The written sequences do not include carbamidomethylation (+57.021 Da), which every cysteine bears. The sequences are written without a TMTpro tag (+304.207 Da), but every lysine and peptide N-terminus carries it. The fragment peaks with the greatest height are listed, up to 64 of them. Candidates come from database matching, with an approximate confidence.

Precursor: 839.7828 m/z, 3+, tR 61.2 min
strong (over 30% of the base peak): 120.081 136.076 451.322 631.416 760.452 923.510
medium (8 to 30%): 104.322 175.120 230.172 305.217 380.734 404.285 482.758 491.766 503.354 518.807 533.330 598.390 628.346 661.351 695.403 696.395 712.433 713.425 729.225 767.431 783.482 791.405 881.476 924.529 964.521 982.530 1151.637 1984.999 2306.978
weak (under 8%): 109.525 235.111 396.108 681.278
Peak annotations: F immonium 120.08; Y immonium 136.08; int FS 235.11; whole tag 305.22; b1 404.29; y1 451.32; b2 503.35; y2 598.39; b3 631.42; y3-NH3 695.40; y3 712.43; b4 760.45; y4 783.48; b5 923.51; b7 1151.64
Possible identities:
1. VVQEYIDAFSDYANFK (very strong)
Modifications: only the fixed ones
Elemental formula: C105[13C]14H175N21[15N]4O34
Calculated mass: 2516.3084 Da
Precursor mass error: +7.2 ppm
Share of listed intensity explained: 59%
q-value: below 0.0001
Neutral mass: 2516.327 Da
Order not fixed by the main ion series: I6-D7, A8-Y12
Likely co-fragmented peptide: DLYANTVLSGGTTMYPGIADR/3 at m/z 840.43, with y1 175.12; b2 533.33; y6 628.35; b3 696.40; b4 767.43; y7 791.41; b5 881.48

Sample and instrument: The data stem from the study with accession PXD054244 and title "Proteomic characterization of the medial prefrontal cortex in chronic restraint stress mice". Source species: Mus musculus. Sample conditions: material: medial prefrontal cortex. Digestion was done with trypsin. Acquisition was done on Orbitrap Fusion Lumos.